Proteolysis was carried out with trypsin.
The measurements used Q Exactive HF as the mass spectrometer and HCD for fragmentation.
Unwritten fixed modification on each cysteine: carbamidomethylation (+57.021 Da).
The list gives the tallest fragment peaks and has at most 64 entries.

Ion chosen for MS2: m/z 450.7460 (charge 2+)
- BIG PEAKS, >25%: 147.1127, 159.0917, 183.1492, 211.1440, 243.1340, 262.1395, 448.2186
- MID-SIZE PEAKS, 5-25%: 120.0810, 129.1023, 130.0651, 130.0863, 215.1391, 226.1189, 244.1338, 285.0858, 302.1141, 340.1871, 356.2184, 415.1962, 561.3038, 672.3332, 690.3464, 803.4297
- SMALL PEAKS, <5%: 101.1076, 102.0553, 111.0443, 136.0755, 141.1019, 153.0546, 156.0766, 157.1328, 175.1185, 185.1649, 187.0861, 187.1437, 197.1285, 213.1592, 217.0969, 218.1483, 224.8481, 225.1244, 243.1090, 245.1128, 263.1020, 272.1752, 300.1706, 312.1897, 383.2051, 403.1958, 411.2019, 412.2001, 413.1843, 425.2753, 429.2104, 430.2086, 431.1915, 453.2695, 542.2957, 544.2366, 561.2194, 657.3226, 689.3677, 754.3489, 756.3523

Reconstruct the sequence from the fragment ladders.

The precursor appears at m/z 450.7460 with charge 2+; its neutral mass is 899.477 Da.

Beginning at water plus a proton (19.018), read the y ions from the C-terminus:
y1 147.1127: +128.0949 = K
y2 262.1395: +115.0268 = D
y3 448.2186: +186.0791 = W
y4 561.3038: +113.0852 = L/I
y5 690.3464: +129.0426 = E
y6 803.4297: +113.0833 = L/I
MH+ minus the last y ion: 97.06 = P

From a start of one proton (1.007), the b ions read from the N-terminal end:
b2 211.1440: +210.1367 = a mass that would fit L/I + P
b3 340.1871: +129.0431 = E
b4 453.2695: +113.0824 = L/I
Gap from the last b ion to MH+ - H2O: 429.20 = unidentified residues

Record: peptide PLEIWDK, matched; mass 899.475 Da, calculated. Caveat: nothing in these steps tells L from I.

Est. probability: 99%
Ion assignments: 147.1127 y1, 262.1395 y2, 448.2186 y3, 561.3038 y4, 690.3464 y5, 803.4297 y6, 211.1440 b2, 340.1871 b3, 453.2695 b4, 129.1023 y1-H2O, 130.0863 y1-NH3, 245.1128 y2-NH3, 430.2086 y3-H2O, 431.1915 y3-NH3, 672.3332 y5-H2O, 183.1492 a2, 312.1897 a3, 425.2753 a4, 215.1391 internal LE-CO, 225.1244 internal LE-H2O, 243.1340 internal LE, 272.1752 internal IW-CO, 300.1706 internal IW, 302.1141 internal WD, 356.2184 internal LEI, 411.2019 internal EIW-H2O, 415.1962 internal IWD, 429.2104 internal EIW, 542.2957 internal LEIW, 544.2366 internal EIWD, 101.1076 immonium K, 102.0553 immonium E, 159.0917 immonium W